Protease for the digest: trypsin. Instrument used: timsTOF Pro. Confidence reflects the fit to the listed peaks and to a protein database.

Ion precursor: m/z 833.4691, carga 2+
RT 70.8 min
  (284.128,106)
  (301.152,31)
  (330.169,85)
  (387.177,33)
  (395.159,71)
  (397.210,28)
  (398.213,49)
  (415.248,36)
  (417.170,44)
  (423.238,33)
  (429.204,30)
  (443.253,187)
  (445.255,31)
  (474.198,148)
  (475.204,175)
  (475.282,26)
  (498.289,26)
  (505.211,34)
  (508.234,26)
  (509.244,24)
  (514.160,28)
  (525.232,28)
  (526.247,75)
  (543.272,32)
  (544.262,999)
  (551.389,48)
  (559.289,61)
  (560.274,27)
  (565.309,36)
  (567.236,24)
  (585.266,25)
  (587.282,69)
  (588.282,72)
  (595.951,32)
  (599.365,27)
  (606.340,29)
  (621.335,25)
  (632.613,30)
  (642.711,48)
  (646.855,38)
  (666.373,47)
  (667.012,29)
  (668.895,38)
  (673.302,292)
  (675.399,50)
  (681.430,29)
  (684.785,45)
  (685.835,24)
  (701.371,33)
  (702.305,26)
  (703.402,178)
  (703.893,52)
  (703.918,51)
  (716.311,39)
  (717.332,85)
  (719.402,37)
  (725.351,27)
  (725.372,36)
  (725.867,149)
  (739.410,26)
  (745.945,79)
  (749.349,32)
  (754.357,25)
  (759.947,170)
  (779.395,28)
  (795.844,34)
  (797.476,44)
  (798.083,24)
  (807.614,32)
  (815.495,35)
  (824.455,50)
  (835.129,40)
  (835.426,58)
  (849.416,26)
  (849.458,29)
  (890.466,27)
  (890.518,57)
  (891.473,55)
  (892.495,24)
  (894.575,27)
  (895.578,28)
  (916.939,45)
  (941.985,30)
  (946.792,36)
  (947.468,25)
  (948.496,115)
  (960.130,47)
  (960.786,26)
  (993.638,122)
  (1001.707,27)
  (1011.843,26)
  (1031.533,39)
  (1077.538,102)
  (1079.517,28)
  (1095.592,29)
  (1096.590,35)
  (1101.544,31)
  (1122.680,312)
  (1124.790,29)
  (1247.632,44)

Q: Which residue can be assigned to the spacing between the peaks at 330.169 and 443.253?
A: The spacing comes out at 113.084. That corresponds to leucine or isoleucine (L/I), residue mass 113.084.

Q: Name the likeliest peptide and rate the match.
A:
  DTIIKPLLVEPEGLE: 0.99

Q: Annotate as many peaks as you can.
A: 544.26 -> y5, 673.30 -> y6, 1095.59 -> y10, 668.90 -> y12++, 330.17 -> b3, 443.25 -> b4, 894.58 -> b8, 993.64 -> b9, 1122.68 -> b10, 703.40 -> b13++, 759.95 -> b14++, 429.20 -> y4-H2O, 526.25 -> y5-H2O, 754.36 -> y7-H2O, 666.37 -> b12-NH3++, 824.46 -> precursor-H2O++, 397.21 -> int PEGL, 895.58 -> b8 isotope, 1096.59 -> y10 isotope